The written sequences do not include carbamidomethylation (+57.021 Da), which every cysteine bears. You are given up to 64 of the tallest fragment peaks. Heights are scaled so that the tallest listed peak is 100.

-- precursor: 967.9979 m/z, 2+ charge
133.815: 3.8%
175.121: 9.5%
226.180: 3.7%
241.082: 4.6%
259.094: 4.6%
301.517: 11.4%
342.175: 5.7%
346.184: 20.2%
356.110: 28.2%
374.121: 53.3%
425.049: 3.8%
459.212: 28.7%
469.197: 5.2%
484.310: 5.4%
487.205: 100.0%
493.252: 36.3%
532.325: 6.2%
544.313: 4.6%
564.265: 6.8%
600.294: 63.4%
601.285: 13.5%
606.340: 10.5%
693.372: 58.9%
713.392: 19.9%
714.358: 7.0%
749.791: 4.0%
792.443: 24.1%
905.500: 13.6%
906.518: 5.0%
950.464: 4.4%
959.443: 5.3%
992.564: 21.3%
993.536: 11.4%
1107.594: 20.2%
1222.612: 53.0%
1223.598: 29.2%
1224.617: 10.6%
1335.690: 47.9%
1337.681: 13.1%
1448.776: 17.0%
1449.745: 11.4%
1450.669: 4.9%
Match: [Formyl]-ETDLLLDDSLVSIFGNR, probable, 90%
PTMs: formylation on the N-terminus; Calculated monoisotopic mass: 1933.9633 Da; Share of listed intensity explained: 76%; Source protein: Peroxiredoxin-5, mitochondrial (PRDX5, P30044); Taxon: Homo sapiens; Measured neutral mass: 1933.981 Da; Residues whose order the peaks leave open: E1-T2, S9-L10, G15-N16
Peak assignments: 175.121: y1, 346.184: y3, 493.252: y4, 606.340: y5, 693.372: y6, 792.443: y7, 992.564: y9, 1107.594: y10, 1222.612: y11, 1335.690: y12, 1448.776: y13, 259.094: b2, 374.121: b3, 487.205: b4, 600.294: b5, 241.082: b2-H2O, 356.110: b3-H2O, 469.197: b4-H2O, 1224.617: b11-H2O, 459.212: a4

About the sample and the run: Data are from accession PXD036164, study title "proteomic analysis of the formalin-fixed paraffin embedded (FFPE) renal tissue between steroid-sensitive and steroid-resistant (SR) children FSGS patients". Species: Homo sapiens. The sample: material: kidney biopsy, formalin-fixed paraffin-embedded; clinical group: focal segmental glomerulosclerosis (children). Proteins were subjected to digestion with trypsin. How were the spectra acquired? On Q Exactive HF, using HCD.